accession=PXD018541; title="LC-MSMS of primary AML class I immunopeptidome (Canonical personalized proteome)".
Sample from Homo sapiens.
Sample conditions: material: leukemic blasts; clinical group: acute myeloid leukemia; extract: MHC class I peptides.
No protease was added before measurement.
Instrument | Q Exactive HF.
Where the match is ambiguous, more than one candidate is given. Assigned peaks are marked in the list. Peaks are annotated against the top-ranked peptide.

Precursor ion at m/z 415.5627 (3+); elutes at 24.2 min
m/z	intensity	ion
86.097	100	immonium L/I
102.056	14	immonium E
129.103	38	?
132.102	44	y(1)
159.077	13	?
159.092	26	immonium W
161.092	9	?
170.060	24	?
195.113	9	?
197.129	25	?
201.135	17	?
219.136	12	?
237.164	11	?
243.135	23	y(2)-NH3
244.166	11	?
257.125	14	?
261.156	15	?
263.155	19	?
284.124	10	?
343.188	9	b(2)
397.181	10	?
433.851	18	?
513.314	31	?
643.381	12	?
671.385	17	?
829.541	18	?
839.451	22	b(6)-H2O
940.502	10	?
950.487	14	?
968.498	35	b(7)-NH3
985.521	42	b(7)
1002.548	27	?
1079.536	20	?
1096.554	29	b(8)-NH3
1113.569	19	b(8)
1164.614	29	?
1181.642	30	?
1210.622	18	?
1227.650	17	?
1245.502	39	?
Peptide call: WRKEKEQQL, probability 90%
Modified residues: none
Formula: C55H89N17O16
Theoretical neutral mass: 1243.6673 Da
Mass error: -0.8 ppm
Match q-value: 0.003
Protein match: Arginine/serine-rich protein PNISR (PNISR, Q8TF01)
Protein's organism: Homo sapiens
Observed mass: 1243.666 Da
Stretches of unproven order: W1-R2, K3-Q7